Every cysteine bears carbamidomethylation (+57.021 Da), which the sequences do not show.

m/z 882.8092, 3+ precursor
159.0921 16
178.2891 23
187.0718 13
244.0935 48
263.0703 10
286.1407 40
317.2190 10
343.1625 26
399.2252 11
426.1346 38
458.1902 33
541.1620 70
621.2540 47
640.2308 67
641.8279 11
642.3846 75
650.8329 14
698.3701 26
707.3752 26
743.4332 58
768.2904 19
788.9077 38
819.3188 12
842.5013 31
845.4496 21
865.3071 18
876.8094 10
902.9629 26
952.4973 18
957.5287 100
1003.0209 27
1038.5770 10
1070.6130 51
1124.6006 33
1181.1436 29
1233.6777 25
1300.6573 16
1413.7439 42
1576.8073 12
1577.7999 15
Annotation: 317.2190 -> y3; 642.3846 -> y6; 743.4332 -> y7; 842.5013 -> y8; 957.5287 -> y9; 1070.6130 -> y10; 1233.6777 -> y11; 1038.5770 -> y18++; 1124.6006 -> y20++; 1181.1436 -> y21++; 187.0718 -> b2; 286.1407 -> b3; 399.2252 -> b4; 1300.6573 -> b12; 650.8329 -> b12++; 1413.7439 -> b13; 707.3752 -> b13++; 1576.8073 -> b14; 788.9077 -> b14++; 845.4496 -> b15++; 902.9629 -> b16++; 952.4973 -> b17++; 1003.0209 -> b18++; 641.8279 -> b12-H2O++; 698.3701 -> b13-H2O++; 876.8094 -> prec-H2O+++; 1577.7999 -> b14 13C
Interpretation: DAVLGDFRPDLTLYLDVTPEVGLK [almost certain]
PTMs: none
Formula: C121H192N28O38
Monoisotopic mass: 2645.3952 Da
Matched intensity: 65%
Source protein: Thymidylate kinase (tmk, Q8X8H6)
Species: Escherichia coli
Precursor neutral mass: 2645.406 Da
Stretches of unproven order: D1-A2, G5-D6, F7-T12, P19-V21, G22-K24

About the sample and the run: Origin (species): Escherichia coli. The sample: fraction: peptide SEC fraction 6. The sample was digested using trypsin. MS2 spectra: HCD, acquired on Orbitrap Fusion Lumos.